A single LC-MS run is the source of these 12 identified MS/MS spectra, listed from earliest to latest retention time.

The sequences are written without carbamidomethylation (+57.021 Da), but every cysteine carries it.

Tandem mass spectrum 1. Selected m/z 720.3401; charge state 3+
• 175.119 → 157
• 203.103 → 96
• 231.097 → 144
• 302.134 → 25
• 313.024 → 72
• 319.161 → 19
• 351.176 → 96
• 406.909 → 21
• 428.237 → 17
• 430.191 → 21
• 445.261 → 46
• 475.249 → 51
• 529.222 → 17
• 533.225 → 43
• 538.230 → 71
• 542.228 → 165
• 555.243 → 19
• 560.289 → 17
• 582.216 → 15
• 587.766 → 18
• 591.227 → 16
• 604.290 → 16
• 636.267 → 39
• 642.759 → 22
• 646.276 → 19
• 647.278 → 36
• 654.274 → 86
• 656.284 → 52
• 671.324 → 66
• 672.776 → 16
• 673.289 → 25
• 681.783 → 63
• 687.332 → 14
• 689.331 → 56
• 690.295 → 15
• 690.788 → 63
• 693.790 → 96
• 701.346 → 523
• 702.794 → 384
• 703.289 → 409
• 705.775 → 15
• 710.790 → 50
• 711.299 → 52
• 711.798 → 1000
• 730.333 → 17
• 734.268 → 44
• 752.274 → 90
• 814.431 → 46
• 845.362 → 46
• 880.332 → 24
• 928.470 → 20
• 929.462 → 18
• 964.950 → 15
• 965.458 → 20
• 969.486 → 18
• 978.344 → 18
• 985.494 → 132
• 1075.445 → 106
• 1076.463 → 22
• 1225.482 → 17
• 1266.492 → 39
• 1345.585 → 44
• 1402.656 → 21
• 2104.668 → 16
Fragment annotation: 475.249 [y4]; 604.290 [y5 +E]; 701.346 [y6 +P]; 351.176 [y6(2+)]; 814.431 [y7 +L]; 928.470 [y8 +N]; 985.494 [y9 +G]; 964.950 [y18(2+)]; 231.097 [b2 +TE]; 302.134 [b3 +A]; 430.191 [b4 +Q]; 687.332 [b6 +KE]; 1075.445 [b10]; 538.230 [b10(2+)]; 587.766 [b11(2+) +V]; 1345.585 [b13 +GN]; 673.289 [b13(2+)]; 529.222 [b10-H2O(2+)]; 203.103 [a2]; 555.243 [internal PEAQE]; 965.458 [y18(2+) 13C]
Match: TEAQKEGSEDVGNLPEAQEK
P(correct): 0.99
Theoretical neutral mass: 2158.0026 Da

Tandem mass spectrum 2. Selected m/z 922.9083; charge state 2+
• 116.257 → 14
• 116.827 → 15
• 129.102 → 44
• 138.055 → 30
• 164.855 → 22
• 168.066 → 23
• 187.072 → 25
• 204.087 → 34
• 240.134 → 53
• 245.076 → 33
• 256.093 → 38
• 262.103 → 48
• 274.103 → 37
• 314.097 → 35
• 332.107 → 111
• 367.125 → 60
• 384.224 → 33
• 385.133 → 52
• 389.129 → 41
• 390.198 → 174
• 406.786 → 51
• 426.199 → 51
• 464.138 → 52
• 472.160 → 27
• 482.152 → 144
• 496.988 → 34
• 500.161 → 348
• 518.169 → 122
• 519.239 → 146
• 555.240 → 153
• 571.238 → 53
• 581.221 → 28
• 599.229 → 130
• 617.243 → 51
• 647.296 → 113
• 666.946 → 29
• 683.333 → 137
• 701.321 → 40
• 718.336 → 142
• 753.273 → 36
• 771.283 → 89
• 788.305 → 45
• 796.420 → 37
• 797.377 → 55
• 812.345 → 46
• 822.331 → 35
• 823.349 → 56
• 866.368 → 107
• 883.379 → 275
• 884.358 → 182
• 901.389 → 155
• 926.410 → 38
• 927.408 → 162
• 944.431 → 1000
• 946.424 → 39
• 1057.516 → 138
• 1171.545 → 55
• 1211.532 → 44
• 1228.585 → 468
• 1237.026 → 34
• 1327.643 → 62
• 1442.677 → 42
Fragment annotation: 262.103 [y2 +NE]; 390.198 [y3 +K]; 519.239 [y4 +E]; 647.296 [y5 +Q]; 718.336 [y6 +A]; 944.431 [y8 +PE]; 1057.516 [y9 +L]; 1171.545 [y10 +N]; 1228.585 [y11 +G]; 1327.643 [y12 +V]; 1442.677 [y13 +D]; 187.072 [b2 +EG]; 274.103 [b3 +S]; 518.169 [b5 +ED]; 617.243 [b6 +V]; 788.305 [b8 +GN]; 901.389 [b9 +L]; 245.076 [y2-NH3]; 926.410 [y8-H2O]; 927.408 [y8-NH3]; 256.093 [b3-H2O]; 385.133 [b4-H2O]; 500.161 [b5-H2O]; 599.229 [b6-H2O]; 771.283 [b8-NH3]; 883.379 [b9-H2O]; 884.358 [b9-NH3]; 314.097 [internal SED-H2O]; 332.107 [internal SED]; 384.224 [internal VGNL]; 389.129 [internal GSED]; 426.199 [internal PEAQ]; 555.240 [internal PEAQE]; 683.333 [internal PEAQEK]
Match: EGSEDVGNLPEAQEKNE
P(correct): 0.99
Theoretical neutral mass: 1843.8072 Da

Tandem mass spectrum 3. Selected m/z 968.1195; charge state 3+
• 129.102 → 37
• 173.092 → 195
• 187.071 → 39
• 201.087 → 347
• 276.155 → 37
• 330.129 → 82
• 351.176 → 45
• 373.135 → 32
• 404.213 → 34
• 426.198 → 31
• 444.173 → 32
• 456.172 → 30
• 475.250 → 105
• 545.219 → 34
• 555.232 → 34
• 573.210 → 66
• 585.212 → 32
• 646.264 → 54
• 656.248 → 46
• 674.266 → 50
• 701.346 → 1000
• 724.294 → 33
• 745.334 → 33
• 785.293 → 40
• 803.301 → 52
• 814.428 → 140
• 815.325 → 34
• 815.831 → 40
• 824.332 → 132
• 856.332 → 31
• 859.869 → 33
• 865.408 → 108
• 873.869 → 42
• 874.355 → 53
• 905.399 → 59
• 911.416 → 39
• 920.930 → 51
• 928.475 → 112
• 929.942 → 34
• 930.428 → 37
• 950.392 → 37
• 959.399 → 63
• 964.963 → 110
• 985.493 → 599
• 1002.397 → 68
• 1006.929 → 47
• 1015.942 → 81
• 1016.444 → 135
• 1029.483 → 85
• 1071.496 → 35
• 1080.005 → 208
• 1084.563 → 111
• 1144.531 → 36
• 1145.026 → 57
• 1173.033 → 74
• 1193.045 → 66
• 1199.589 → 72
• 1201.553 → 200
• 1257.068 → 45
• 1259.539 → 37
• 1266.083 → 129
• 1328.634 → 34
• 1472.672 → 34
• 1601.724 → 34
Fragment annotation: 276.155 [y2 +EK]; 404.213 [y3 +Q]; 475.250 [y4 +A]; 701.346 [y6 +PE]; 351.176 [y6(2+)]; 814.428 [y7 +L]; 928.475 [y8 +N]; 985.493 [y9 +G]; 1084.563 [y10 +V]; 1199.589 [y11 +D]; 1328.634 [y12 +E]; 1472.672 [y14 +GS]; 1601.724 [y15 +E]; 865.408 [y16(2+) +K]; 964.963 [y18(2+) +AQ]; 1029.483 [y19(2+) +E]; 1080.005 [y20(2+) +T]; 1144.531 [y21(2+) +E]; 1173.033 [y22(2+) +G]; 1201.553 [y23(2+) +G]; 1266.083 [y24(2+) +E]; 129.102 [y1-H2O]; 920.930 [y17-NH3(2+)]; 1071.496 [y20-NH3(2+)]; 1193.045 [y23-NH3(2+)]; 1257.068 [y24-H2O(2+)]; 173.092 [internal AE-CO]; 187.071 [internal EG]; 201.087 [internal AE]; 330.129 [internal AEE]; 373.135 [internal EEGG]; 426.198 [internal PEAQ]; 1145.026 [y21(2+) 13C]
Match: (carb)-KAEEGGETEAQKEGSEDVGNLPEAQEK
P(correct): 0.90
Theoretical neutral mass: 2901.3112 Da

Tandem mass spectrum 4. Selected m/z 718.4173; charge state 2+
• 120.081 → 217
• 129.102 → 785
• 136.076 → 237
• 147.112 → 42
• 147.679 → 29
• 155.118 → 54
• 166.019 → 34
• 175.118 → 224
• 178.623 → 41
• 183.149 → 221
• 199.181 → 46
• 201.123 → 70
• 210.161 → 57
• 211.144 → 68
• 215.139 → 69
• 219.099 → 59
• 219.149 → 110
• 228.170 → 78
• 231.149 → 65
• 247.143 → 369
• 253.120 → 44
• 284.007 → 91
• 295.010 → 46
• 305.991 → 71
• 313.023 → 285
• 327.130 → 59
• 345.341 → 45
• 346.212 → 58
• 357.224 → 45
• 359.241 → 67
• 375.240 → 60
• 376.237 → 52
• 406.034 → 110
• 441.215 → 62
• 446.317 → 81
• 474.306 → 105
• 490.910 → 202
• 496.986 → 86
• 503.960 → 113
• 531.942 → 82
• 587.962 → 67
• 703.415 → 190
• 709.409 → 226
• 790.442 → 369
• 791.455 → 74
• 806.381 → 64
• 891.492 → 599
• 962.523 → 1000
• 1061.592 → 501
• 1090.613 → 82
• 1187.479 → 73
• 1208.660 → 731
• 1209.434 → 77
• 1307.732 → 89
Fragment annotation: 175.118 [y1 +R]; 359.241 [y3 +AI]; 703.415 [y7]; 790.442 [y8 +S]; 891.492 [y9 +T]; 962.523 [y10 +A]; 1061.592 [y11 +V]; 1208.660 [y12 +F]; 1307.732 [y13 +V]; 228.170 [b2 +KV]; 375.240 [b3 +F]; 474.306 [b4 +V]; 210.161 [b2-H2O]; 211.144 [b2-NH3]; 357.224 [b3-H2O]; 709.409 [precursor-H2O(2+)]; 201.123 [internal SI]; 219.149 [internal VF-CO]; 247.143 [internal VF]; 346.212 [internal VFV]; 120.081 [immonium F]
Match: KVFVATSSGSIAIR
P(correct): 0.99
Theoretical neutral mass: 1434.8195 Da

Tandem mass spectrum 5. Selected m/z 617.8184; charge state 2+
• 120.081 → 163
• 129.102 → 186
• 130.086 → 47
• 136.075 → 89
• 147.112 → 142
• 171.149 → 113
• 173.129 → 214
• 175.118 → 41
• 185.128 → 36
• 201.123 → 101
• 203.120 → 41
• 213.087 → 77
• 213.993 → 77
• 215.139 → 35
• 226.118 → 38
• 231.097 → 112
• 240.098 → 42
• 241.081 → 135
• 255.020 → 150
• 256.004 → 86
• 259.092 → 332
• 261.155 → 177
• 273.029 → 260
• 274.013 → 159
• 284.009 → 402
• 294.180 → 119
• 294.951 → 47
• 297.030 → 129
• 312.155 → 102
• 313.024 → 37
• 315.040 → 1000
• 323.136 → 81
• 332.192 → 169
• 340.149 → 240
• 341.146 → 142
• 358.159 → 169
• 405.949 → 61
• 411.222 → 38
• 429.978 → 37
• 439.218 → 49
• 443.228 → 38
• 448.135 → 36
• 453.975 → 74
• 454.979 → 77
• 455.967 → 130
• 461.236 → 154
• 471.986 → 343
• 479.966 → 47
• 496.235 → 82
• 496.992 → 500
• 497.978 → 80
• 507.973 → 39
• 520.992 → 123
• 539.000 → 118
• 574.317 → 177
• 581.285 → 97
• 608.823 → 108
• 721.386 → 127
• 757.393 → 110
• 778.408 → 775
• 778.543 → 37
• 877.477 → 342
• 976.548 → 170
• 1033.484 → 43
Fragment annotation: 147.112 [y1 +K]; 261.155 [y2 +N]; 332.192 [y3 +A]; 461.236 [y4 +E]; 574.317 [y5 +L]; 721.386 [y6 +F]; 778.408 [y7 +G]; 877.477 [y8 +V]; 976.548 [y9 +V]; 259.092 [b2 +Q(deam)E]; 358.159 [b3 +V]; 129.102 [y1-H2O]; 130.086 [y1-NH3]; 443.228 [y4-H2O]; 241.081 [b2-H2O]; 340.149 [b3-H2O]; 439.218 [b4-H2O]; 496.235 [b5-H2O]; 231.097 [a2]; 120.081 [immonium F]
Match: Q(deam)EVVGFLEANK
P(correct): 0.99
Theoretical neutral mass: 1233.6241 Da

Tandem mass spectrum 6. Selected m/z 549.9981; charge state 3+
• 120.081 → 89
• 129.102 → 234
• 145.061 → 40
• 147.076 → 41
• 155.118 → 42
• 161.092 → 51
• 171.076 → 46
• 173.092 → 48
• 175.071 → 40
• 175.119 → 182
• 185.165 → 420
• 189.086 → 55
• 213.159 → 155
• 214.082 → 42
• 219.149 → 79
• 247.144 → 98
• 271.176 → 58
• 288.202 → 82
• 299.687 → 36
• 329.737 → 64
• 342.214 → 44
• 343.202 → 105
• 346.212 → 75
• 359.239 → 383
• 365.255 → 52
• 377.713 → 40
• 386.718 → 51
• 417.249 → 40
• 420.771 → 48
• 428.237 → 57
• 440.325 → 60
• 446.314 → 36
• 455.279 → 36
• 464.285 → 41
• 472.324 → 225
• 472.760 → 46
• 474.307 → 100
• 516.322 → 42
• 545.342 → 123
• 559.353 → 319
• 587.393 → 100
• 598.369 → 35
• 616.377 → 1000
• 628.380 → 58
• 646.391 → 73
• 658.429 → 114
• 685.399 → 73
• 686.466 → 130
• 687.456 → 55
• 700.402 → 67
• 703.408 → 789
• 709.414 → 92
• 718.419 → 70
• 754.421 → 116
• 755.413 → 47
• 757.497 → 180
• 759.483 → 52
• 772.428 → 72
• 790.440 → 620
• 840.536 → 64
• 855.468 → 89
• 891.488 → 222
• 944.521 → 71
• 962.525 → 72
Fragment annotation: 175.119 [y1 +R]; 288.202 [y2 +I]; 359.239 [y3 +A]; 472.324 [y4 +I]; 559.353 [y5 +S]; 616.377 [y6 +G]; 703.408 [y7 +S]; 790.440 [y8 +S]; 891.488 [y9 +T]; 962.525 [y10 +A]; 718.419 [y14(2+)]; 213.159 [b2 +VI]; 440.325 [b4 +KV]; 587.393 [b5 +F]; 757.497 [b7 +VA]; 271.176 [y2-NH3]; 342.214 [y3-NH3]; 598.369 [y6-H2O]; 299.687 [y6-H2O(2+)]; 685.399 [y7-H2O]; 343.202 [y7-H2O(2+)]; 772.428 [y8-H2O]; 386.718 [y8-H2O(2+)]; 944.521 [y10-H2O]; 472.760 [y10-H2O(2+)]; 709.414 [y14-H2O(2+)]; 840.536 [b8-H2O]; 420.771 [b8-H2O(2+)]; 464.285 [b9-H2O(2+)]; 185.165 [a2]; 145.061 [internal SG]; 147.076 [internal SS-CO]; 161.092 [internal TS-CO]; 171.076 [internal TS-H2O]; 173.092 [internal AT]; 175.071 [internal SS]; 189.086 [internal TS]; 219.149 [internal VF-CO]; 247.144 [internal VF]; 346.212 [internal VFV]; 417.249 [internal VFVA]; 474.307 [internal KVFV]; 120.081 [immonium F]
Match: VIKVFVATSSGSIAIR
P(correct): 0.99
Theoretical neutral mass: 1646.9719 Da

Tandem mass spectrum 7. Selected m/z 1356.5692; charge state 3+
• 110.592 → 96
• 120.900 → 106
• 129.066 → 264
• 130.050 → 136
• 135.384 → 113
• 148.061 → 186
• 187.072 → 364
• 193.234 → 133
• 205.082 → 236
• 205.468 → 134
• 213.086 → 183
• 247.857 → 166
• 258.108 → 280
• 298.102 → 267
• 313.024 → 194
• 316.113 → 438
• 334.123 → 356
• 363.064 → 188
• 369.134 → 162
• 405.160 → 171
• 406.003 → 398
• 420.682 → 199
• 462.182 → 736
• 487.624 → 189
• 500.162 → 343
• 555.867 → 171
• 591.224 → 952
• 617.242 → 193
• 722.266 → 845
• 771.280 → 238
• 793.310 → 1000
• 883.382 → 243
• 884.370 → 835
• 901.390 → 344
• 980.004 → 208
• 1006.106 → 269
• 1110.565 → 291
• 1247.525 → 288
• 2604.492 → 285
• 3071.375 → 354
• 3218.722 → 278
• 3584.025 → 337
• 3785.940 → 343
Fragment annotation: 148.061 [y1 +E]; 205.082 [y2 +G]; 334.123 [y3 +E]; 405.160 [y4 +A]; 462.182 [y5 +G]; 591.224 [y6 +E]; 722.266 [y7 +M]; 793.310 [y8 +A]; 187.072 [b2 +EG]; 617.242 [b6]; 901.390 [b9 +GNL]; 130.050 [y1-H2O]; 316.113 [y3-H2O]; 500.162 [b5-H2O]; 771.280 [b8-NH3]; 883.382 [b9-H2O]; 884.370 [b9-NH3]; 129.066 [internal GA]; 258.108 [internal QE]
Match: EGSEDVGNLPEAQEKNEEEGETATEETEEIAMEGAEGE with an M+1 precursor
P(correct): 0.90
Theoretical neutral mass: 4065.6764 Da

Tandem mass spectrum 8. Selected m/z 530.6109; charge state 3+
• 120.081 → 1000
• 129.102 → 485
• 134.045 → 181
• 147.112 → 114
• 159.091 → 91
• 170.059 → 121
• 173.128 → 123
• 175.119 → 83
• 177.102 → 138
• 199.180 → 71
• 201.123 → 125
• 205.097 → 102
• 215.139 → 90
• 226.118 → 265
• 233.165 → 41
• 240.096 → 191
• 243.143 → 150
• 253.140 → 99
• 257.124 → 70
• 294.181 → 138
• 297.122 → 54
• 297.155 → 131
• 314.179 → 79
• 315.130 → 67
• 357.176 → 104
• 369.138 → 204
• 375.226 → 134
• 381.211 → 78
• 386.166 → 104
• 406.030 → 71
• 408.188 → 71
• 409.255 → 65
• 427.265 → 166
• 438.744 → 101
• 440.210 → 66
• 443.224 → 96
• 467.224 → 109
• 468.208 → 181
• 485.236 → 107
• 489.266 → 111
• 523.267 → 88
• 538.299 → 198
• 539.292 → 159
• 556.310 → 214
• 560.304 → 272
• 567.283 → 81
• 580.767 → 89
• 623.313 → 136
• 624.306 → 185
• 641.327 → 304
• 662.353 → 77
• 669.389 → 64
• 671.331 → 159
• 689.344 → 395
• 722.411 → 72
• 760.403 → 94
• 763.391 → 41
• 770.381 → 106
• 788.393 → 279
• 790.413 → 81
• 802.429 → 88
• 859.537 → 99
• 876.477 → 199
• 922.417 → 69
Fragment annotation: 134.045 [y1 +D]; 375.226 [y3 +KI]; 489.266 [y4 +N]; 560.304 [y5 +A]; 689.344 [y6 +E]; 802.429 [y7 +L]; 257.124 [b2 +QQ]; 386.166 [b3 +E]; 485.236 [b4 +V]; 641.327 [b6 +VG]; 788.393 [b7 +F]; 671.331 [y6-H2O]; 240.096 [b2-NH3]; 369.138 [b3-NH3]; 467.224 [b4-H2O]; 468.208 [b4-NH3]; 623.313 [b6-H2O]; 770.381 [b7-H2O]; 760.403 [a7]; 177.102 [internal GF-CO]; 205.097 [internal GF]; 243.143 [internal NK]; 315.130 [internal EAN]; 357.176 [internal QEV]; 427.265 [internal ANKI]; 443.224 [internal EANK]; 120.081 [immonium F]
Match: QQEVVGFLEANKID
P(correct): 0.99
Theoretical neutral mass: 1588.8097 Da

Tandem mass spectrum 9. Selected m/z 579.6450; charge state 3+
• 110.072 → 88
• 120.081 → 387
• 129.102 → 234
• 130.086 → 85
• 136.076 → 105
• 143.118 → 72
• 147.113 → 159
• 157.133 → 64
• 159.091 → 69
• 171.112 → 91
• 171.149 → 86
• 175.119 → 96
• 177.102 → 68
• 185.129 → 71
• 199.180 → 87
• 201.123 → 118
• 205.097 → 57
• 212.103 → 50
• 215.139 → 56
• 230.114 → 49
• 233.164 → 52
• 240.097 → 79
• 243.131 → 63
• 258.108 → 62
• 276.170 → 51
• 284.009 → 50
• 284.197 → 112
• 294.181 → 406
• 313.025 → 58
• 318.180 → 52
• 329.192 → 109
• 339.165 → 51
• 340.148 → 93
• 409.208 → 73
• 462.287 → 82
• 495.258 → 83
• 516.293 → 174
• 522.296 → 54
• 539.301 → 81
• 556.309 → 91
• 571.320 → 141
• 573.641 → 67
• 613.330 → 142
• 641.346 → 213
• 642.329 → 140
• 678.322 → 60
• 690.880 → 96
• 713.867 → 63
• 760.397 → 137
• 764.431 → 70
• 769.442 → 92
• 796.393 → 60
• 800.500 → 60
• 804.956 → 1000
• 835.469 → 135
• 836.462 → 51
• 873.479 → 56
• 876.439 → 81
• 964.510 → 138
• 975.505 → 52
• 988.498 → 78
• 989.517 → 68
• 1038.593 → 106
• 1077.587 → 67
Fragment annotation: 147.113 [y1 +K]; 294.181 [y2 +F]; 409.208 [y3 +D]; 522.296 [y4 +I]; 764.431 [y6 +NK]; 835.469 [y7 +A]; 964.510 [y8 +E]; 1077.587 [y9 +L]; 539.301 [y9(2+)]; 641.346 [y11(2+) +GF]; 690.880 [y12(2+) +V]; 258.108 [b2 +QE]; 129.102 [y1-H2O]; 130.086 [y1-NH3]; 276.170 [y2-H2O]; 240.097 [b2-H2O]; 339.165 [b3-H2O]; 340.148 [b3-NH3]; 495.258 [b5-H2O]; 642.329 [b6-H2O]; 713.867 [b13-NH3(2+)]; 230.114 [a2]; 573.641 [precursor-H2O(3+)]; 318.180 [internal GFL]; 120.081 [immonium F]
Match: QEVVGFLEANKIDFK
P(correct): 0.99
Theoretical neutral mass: 1735.9145 Da

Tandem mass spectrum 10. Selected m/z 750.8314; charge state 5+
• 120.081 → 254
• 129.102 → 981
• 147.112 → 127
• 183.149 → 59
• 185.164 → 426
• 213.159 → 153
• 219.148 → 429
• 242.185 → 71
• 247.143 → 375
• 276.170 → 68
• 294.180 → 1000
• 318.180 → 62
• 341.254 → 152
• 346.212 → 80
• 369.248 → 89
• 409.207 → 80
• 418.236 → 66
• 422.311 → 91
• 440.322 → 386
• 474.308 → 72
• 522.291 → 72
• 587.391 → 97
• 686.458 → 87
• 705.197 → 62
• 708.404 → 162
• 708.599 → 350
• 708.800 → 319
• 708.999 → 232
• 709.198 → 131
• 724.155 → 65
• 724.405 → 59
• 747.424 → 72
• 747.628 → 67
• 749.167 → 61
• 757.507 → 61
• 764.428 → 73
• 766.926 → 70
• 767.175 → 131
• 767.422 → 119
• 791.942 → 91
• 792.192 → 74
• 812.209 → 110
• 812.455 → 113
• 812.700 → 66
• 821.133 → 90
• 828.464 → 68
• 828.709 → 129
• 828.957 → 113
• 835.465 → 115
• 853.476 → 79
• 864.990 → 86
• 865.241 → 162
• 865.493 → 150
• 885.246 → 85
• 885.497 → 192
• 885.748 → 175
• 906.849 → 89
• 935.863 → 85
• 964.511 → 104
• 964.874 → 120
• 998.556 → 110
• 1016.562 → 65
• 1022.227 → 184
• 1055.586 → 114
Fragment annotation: 147.112 [y1 +K]; 294.180 [y2 +F]; 409.207 [y3 +D]; 522.291 [y4 +I]; 764.428 [y6 +NK]; 835.465 [y7 +A]; 418.236 [y7(2+)]; 964.511 [y8 +E]; 821.133 [y21(3+)]; 906.849 [y24(3+) +GSI]; 935.863 [y25(3+) +S]; 964.874 [y26(3+) +S]; 998.556 [y27(3+) +T]; 1022.227 [y28(3+) +A]; 708.404 [y32(5+)]; 213.159 [b2 +VI]; 341.254 [b3 +K]; 440.322 [b4 +V]; 587.391 [b5 +F]; 686.458 [b6 +V]; 129.102 [y1-H2O]; 276.170 [y2-H2O]; 422.311 [b4-H2O]; 185.164 [a2]; 747.424 [precursor-NH3(5+)]; 219.148 [internal VF-CO]; 242.185 [internal IK]; 247.143 [internal VF]; 318.180 [internal FVA]; 346.212 [internal VFV]; 474.308 [internal KVFV]; 120.081 [immonium F]; 708.599 [y32(5+) 13C]; 708.800 [y32(5+) 13C2]; 708.999 [y32(5+) 13C3]; 747.628 [precursor-NH3(5+) 13C]
Match: VIKVFVATSSGSIAIRKKQQEVVGFLEANKIDFK
P(correct): 0.99
Theoretical neutral mass: 3749.1244 Da

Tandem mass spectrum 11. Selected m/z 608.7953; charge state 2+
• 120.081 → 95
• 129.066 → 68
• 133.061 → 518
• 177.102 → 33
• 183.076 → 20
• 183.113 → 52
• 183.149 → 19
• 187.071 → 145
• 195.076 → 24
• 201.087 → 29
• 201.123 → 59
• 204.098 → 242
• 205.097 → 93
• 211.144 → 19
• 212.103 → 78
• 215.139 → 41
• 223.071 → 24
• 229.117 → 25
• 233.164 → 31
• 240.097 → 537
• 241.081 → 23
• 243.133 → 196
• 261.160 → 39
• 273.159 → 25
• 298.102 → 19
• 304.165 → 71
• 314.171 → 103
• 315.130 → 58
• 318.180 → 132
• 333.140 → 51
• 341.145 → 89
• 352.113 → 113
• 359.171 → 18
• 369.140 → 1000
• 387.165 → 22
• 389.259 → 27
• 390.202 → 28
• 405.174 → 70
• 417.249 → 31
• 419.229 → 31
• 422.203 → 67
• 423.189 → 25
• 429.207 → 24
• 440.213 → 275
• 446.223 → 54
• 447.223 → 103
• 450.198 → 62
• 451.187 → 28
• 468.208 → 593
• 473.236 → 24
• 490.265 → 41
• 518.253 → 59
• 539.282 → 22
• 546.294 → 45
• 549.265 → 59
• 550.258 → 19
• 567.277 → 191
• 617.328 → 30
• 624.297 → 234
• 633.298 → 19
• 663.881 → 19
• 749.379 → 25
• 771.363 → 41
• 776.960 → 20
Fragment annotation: 133.061 [y1 +N]; 204.098 [y2 +A]; 333.140 [y3 +E]; 446.223 [y4 +L]; 749.379 [y7 +VGF]; 240.097 [b2 +(pyro)-QQ]; 369.140 [b3 +E]; 468.208 [b4 +V]; 567.277 [b5 +V]; 624.297 [b6 +G]; 771.363 [b7 +F]; 187.071 [y2-NH3]; 315.130 [y3-H2O]; 223.071 [b2-NH3]; 352.113 [b3-NH3]; 450.198 [b4-H2O]; 549.265 [b5-H2O]; 212.103 [a2]; 341.145 [a3]; 440.213 [a4]; 539.282 [a5]; 177.102 [internal GF-CO]; 183.076 [internal EA-H2O]; 201.087 [internal EA]; 201.123 [internal EV-CO]; 205.097 [internal GF]; 215.139 [internal LE-CO]; 229.117 [internal EV]; 233.164 [internal FL-CO]; 243.133 [internal LE]; 261.160 [internal FL]; 304.165 [internal VGF]; 314.171 [internal LEA]; 318.180 [internal GFL]; 390.202 [internal FLE]; 417.249 [internal VGFL]; 447.223 [internal GFLE]; 120.081 [immonium F]
Match: (pyro)-QQEVVGFLEAN
P(correct): 0.99
Theoretical neutral mass: 1215.5772 Da

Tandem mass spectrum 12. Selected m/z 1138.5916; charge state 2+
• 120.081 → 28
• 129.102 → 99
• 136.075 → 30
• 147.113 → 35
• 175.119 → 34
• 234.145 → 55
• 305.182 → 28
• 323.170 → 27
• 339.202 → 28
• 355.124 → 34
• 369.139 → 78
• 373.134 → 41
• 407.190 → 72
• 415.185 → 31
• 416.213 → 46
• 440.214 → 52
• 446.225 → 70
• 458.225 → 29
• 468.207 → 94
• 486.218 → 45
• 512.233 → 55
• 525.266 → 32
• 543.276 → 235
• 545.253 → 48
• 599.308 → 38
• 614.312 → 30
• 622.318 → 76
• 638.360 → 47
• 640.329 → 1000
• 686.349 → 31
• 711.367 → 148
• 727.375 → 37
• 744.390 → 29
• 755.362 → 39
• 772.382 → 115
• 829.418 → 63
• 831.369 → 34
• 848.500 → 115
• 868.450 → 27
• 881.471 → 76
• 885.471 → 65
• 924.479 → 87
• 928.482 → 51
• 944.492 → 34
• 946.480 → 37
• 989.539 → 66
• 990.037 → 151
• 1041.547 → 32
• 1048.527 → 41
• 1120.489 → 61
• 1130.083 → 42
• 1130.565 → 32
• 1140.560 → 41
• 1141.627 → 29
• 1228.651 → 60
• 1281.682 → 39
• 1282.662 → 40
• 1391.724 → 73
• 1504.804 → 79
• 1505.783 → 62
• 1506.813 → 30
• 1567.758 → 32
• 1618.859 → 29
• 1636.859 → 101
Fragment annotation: 147.113 [y1 +K]; 234.145 [y2 +S]; 446.225 [y4 +PD]; 543.276 [y5 +P]; 640.329 [y6 +P]; 711.367 [y7 +A]; 881.471 [y9 +GL]; 1141.627 [y11 +FL]; 1228.651 [y12 +S]; 1391.724 [y13 +Y]; 1504.804 [y14 +I]; 416.213 [b4]; 545.253 [b5 +E]; 772.382 [b7 +NI]; 885.471 [b8 +I]; 1048.527 [b9 +Y]; 1636.859 [b15]; 129.102 [y1-H2O]; 525.266 [y5-H2O]; 622.318 [y6-H2O]; 744.390 [y14-NH3(2+)]; 755.362 [b7-NH3]; 1618.859 [b15-H2O]; 1130.083 [precursor-NH3(2+)]; 339.202 [internal GLAP]; 355.124 [internal EEN-H2O]; 373.134 [internal EEN]; 407.190 [internal PPPD]; 458.225 [internal AKEE]; 486.218 [internal EENI]; 120.081 [immonium F]; 136.075 [immonium Y]
Match: SAKEENIIYSFLGLAPPPDSK
P(correct): 0.99
Theoretical neutral mass: 2275.1736 Da

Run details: Derived from Homo sapiens. Frag. method: HCD.